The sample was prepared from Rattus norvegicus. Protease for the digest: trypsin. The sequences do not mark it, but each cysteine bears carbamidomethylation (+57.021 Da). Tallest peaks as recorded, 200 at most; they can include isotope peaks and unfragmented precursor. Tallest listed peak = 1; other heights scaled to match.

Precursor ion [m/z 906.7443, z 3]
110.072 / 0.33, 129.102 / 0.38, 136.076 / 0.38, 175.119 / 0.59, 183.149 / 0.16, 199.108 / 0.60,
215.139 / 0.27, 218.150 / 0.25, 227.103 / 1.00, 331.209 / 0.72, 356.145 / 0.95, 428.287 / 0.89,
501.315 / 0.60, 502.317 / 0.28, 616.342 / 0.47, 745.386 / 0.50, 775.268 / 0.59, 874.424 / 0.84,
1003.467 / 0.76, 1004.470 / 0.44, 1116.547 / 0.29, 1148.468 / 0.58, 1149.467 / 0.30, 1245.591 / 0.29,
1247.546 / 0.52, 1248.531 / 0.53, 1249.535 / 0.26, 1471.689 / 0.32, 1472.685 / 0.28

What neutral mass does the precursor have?
Using (m/z − 1.00728) × 3, the mass is 2717.211 Da.

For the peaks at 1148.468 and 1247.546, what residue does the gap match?
The gap comes to 99.078. The residue that fits is valine (V), residue mass 99.068.

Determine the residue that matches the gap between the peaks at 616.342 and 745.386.
Observed 129.044, residue mass 129.043, matched to glutamate (E).

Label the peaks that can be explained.
110.072 immonium H; 136.076 immonium Y; 175.119 y1; 199.108 int(PE-CO); 227.103 int(PE); 331.209 y3; 356.145 int(PEE); 501.315 y5; 502.317 y5 M+1; 616.342 y6; 745.386 y7; 775.268 b7; 874.424 y8; 1003.467 y9; 1004.470 y9 M+1; 1116.547 y10; 1148.468 b10; 1149.467 b10 M+1; 1245.591 y11; 1247.546 b11; 1471.689 y13; 1472.685 y13 M+1

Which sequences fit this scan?
TDSCSSHPLYVPEELEEEDAVGVR - 99%

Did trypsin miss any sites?
No, none.